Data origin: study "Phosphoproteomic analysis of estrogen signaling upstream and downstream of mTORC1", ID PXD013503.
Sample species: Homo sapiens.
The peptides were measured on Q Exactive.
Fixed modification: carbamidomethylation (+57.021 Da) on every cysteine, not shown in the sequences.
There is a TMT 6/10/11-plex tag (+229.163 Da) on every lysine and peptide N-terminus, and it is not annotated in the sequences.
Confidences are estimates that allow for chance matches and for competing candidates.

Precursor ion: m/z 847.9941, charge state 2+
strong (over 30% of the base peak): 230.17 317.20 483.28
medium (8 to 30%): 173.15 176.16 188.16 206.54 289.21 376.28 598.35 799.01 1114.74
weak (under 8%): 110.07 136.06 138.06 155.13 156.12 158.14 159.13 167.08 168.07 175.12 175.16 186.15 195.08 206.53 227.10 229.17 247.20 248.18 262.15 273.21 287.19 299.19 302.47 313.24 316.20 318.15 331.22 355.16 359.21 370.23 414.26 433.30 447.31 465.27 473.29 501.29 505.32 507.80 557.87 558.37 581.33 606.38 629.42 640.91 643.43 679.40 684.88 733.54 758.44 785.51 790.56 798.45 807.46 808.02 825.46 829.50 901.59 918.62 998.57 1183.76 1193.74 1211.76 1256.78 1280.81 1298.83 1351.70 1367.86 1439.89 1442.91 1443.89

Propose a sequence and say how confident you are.
SPS(ph)PVQGKK
ID confidence: 99%
Next best: nothing close

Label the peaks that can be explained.
tag ion at 230.17, b1 at 317.20, b3-H3PO4 at 483.28, y1 at 376.28, precursor-H3PO4++ at 799.01, y6 at 1114.74, a1 at 289.21, y8-H3PO4 at 1280.81, y3 at 790.56, y8-H3PO4++ at 640.91, y4 at 918.62, b6-H3PO4 at 807.46, b2 at 414.26, y7-H3PO4 at 1183.76, y6++ isotope at 558.37, y6++ at 557.87, y2 at 733.54, y4-NH3 at 901.59, b5-H3PO4 at 679.40